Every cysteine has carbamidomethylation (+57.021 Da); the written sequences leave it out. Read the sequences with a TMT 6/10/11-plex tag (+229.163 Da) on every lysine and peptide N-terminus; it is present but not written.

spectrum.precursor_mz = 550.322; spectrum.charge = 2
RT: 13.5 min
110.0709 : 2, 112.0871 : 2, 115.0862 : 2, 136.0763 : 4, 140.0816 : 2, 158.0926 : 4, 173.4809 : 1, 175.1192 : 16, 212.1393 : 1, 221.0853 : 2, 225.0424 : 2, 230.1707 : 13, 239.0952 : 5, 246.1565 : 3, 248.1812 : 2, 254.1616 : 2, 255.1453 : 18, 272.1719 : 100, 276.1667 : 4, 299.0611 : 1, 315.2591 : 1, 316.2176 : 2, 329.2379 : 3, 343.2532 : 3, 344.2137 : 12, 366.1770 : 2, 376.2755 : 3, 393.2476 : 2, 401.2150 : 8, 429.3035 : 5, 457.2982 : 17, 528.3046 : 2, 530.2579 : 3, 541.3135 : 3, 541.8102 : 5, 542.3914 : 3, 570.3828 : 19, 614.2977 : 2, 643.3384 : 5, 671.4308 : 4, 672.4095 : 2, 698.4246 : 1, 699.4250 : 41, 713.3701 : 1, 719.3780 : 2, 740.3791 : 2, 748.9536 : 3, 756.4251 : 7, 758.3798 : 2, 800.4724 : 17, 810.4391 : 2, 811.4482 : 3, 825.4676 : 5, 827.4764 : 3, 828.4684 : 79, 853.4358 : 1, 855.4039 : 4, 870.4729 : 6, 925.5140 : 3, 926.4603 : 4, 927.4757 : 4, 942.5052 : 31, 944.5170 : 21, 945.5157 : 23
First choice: NLIEEPR
P(correct): 0.99
Modified residues: only the fixed ones
Chemical formula: C45[13C]4H83N12[15N]O15
Calculated monoisotopic mass: 1098.6236 Da
Intensity explained: 70%
Backbone bonds with an ion: 6 of 6
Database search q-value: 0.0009
Protein match: CREG-like beta-barrel domain-containing protein (CHLRE_12g520200v5, A8J605)
Position in protein: 177-183
Taxon: Chlamydomonas reinhardtii
Measured neutral mass: 1098.629 Da
What each peak is: 175.1192 -> y_1, 272.1719 -> y_2, 401.2150 -> y_3, 530.2579 -> y_4, 643.3384 -> y_5, 756.4251 -> y_6, 344.2137 -> b_1, 457.2982 -> b_2, 570.3828 -> b_3, 699.4250 -> b_4, 828.4684 -> b_5, 925.5140 -> b_6, 158.0926 -> y_1-NH3, 254.1616 -> y_2-H2O, 255.1453 -> y_2-NH3, 811.4482 -> b_5-NH3, 316.2176 -> a_1, 429.3035 -> a_2, 542.3914 -> a_3, 671.4308 -> a_4, 800.4724 -> a_5, 541.3135 -> p-H2O++, 541.8102 -> p-NH3++, 112.0871 -> imm(R-NH3), 230.1707 -> intact tag

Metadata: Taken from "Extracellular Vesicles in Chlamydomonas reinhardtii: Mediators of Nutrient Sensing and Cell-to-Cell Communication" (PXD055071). Organism(s): Chlamydomonas reinhardtii. Cells grown in TAP or nitrogen-free TAP under continuous light at 25 °C; extracellular vesicles isolated from culture medium and proteins analysed by LC-MS/MS on an Orbitrap Fusion. Sample details: material: extracellular vesicles from culture medium. The protein sample was treated with trypsin for digestion. Fragment spectra were generated by HCD and measured on Orbitrap Fusion.